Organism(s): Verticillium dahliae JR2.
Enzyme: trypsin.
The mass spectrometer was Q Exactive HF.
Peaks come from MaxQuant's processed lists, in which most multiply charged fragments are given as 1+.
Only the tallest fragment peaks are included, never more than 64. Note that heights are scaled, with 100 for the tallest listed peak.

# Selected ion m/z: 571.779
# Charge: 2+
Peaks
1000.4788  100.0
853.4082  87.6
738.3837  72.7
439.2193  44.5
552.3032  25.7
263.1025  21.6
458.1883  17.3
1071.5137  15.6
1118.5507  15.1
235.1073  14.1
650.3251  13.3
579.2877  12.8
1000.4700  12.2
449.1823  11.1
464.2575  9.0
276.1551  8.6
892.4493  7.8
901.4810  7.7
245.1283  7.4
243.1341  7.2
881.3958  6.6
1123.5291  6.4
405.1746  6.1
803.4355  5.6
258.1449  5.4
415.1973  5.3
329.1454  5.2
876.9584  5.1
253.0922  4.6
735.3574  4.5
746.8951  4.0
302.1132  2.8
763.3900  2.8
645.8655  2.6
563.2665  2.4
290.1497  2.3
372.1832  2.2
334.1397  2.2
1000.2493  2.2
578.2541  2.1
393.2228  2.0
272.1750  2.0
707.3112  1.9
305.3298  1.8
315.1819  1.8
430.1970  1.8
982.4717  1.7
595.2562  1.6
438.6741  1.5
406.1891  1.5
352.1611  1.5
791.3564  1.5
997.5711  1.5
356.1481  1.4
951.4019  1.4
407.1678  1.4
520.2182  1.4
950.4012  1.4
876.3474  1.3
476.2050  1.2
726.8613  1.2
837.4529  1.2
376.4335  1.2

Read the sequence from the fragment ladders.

From precursor m/z 571.779 and charge 2+, the neutral mass comes to 1141.543 Da.

y ladder as read from the C-terminus, with water plus a proton (19.018) as the base:
y2 276.1551: +257.1373 = perhaps E + K, or R + T (order unknown)
y3 439.2193: +163.0642 = Y
y4 552.3032: +113.0839 = L/I
y5 738.3837: +186.0805 = W
y6 853.4082: +115.0245 = D
y7 1000.4788: +147.0706 = F
y8 1071.5137: +71.0349 = A
Delta mass, final y ion to intact peptide (MH+): 71.04 = A

b fragments, read from the N-terminus, starting with one proton (1.007):
b? 290.1497: +289.1424 = an unassigned stretch
b? 405.1746: +115.0249 = D

Sequence with mass gaps: AAFDWLY<gap 257.1373>. L is written for L/I.

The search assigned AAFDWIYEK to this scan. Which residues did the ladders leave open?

EK accounts for the 257.1373 gap (calc. 257.138).
Total: 1141.544 Da calculated, 1141.543 Da from the precursor.

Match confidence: 99%
Peak labels: 235.1073 internal-FD-CO; 258.1449 y2-H2O; 263.1025 internal-FD; 276.1551 y2; 290.1497 b3; 302.1132 internal-DW; 334.1397 internal-AFD; 405.1746 b4; 415.1973 internal-DWI; 439.2193 y3; 449.1823 internal-FDW; 520.2182 internal-AFDW; 552.3032 y4; 563.2665 precursor-NH3^2; 738.3837 y5; 853.4082 y6; 982.4717 y7-H2O; 1000.4788 y7; 1071.5137 y8